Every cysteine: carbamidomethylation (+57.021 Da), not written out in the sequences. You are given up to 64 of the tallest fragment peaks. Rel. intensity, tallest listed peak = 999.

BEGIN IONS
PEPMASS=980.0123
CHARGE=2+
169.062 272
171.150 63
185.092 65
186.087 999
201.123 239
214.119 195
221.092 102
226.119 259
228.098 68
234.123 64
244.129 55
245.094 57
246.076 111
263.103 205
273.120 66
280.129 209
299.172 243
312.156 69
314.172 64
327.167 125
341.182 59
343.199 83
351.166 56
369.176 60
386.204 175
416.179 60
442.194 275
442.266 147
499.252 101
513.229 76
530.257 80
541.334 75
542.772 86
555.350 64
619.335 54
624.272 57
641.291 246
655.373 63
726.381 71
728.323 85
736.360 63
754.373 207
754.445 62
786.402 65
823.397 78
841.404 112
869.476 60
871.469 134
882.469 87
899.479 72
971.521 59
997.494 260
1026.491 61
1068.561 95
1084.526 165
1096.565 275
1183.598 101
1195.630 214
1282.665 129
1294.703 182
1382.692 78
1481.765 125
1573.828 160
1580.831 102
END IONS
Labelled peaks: 280.129 (y2 +NF); 1573.828 (y14); 186.087 (b2 +GQ); 299.172 (b3 +I); 386.204 (b4 +S); 1026.491 (b10); 1382.692 (b13 +LKD); 1481.765 (b14 +V); 1580.831 (b15 +V); 263.103 (y2-NH3); 169.062 (b2-NH3); 369.176 (b4-NH3); 314.172 (internal DVV); 327.167 (internal PQT); 343.199 (internal KDV); 416.179 (internal QTDA); 442.194 (internal PQTD); 442.266 (internal KDVV); 513.229 (internal PQTDA); 641.291 (internal PQTDAQ)
Possible sequences:
* GQISPQTDAQLKDVVVNF: probable
Calculated mass: 1958.0109 Da | Precursor error: -0.4 ppm | Cleavages seen: 8 of 17 | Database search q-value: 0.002 | Organism: Caenorhabditis elegans | Observed mass: 1958.010 Da | Specificity: one end was not made by the enzyme

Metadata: The sample comes from Caenorhabditis elegans. The peptides result from digestion with chymotrypsin.